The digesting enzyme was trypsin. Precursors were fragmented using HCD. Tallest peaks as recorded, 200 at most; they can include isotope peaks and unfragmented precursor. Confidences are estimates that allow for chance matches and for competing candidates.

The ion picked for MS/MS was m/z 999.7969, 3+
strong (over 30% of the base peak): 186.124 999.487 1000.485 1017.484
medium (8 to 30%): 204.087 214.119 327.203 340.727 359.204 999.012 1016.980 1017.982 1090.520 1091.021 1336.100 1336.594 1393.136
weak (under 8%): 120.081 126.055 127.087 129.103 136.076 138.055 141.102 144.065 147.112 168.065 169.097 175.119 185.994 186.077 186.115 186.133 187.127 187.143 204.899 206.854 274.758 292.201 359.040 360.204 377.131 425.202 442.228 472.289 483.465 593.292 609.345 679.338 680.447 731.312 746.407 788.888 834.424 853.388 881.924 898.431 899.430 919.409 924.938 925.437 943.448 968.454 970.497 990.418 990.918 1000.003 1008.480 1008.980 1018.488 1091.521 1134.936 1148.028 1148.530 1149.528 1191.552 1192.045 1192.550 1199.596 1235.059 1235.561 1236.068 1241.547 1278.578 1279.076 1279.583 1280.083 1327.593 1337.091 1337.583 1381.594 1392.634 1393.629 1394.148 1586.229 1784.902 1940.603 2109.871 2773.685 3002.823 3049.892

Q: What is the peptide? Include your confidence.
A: NVLDSSSDFPSSGEGATFTQSHHHLPSR (very strong)

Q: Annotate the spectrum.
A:
- 120.081: immonium F
- 175.119: y1
- 186.124: a2
- 187.127: a2+i
- 214.119: b2
- 327.203: b3
- 359.204: y3
- 360.204: y3+i
- 377.131: DSSS internal
- 425.202: b4-NH3
- 442.228: b4
- 472.289: y4
- 609.345: y5
- 746.407: y6
- 924.938: y17^2
- 925.437: y17^2+i
- 968.454: y18^2
- 970.497: y8
- 1008.480: y19-NH3^2
- 1008.980: y19-NH3^2+i
- 1016.980: y19^2
- 1017.484: y19^2+i
- 1017.982: y19^2+2i
- 1018.488: y19^2+3i
- 1090.520: y20^2
- 1091.021: y20^2+i
- 1091.521: y20^2+2i
- 1148.028: y21^2
- 1148.530: y21^2+i
- 1191.552: y22^2
- 1192.045: y22^2+i
- 1192.550: y22^2+2i
- 1199.596: y10
- 1235.059: y23^2
- 1235.561: y23^2+i
- 1236.068: y23^2+2i
- 1278.578: y24^2
- 1279.076: y24^2+i
- 1279.583: y24^2+2i
- 1280.083: y24^2+3i
- 1327.593: y25-NH3^2
- 1336.100: y25^2
- 1336.594: y25^2+i
- 1337.091: y25^2+2i
- 1337.583: y25^2+3i
- 1392.634: y26^2

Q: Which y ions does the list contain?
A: y1, y3, y4, y5, y6, y8, y10, y17, y18, y19, y20, y21, y22, y23, y24, y25 and y26.

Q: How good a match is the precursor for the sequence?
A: Calculation gives m/z 999.7956, hence an error of +1.3 ppm.

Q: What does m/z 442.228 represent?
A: The identity of the m/z 442.228 peak is b4: the first 4 residues (NVLD), charge 1+.

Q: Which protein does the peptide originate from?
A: Calmodulin-regulated spectrin-associated protein 2 (CAMSAP2, Q08AD1), residues 370 to 397.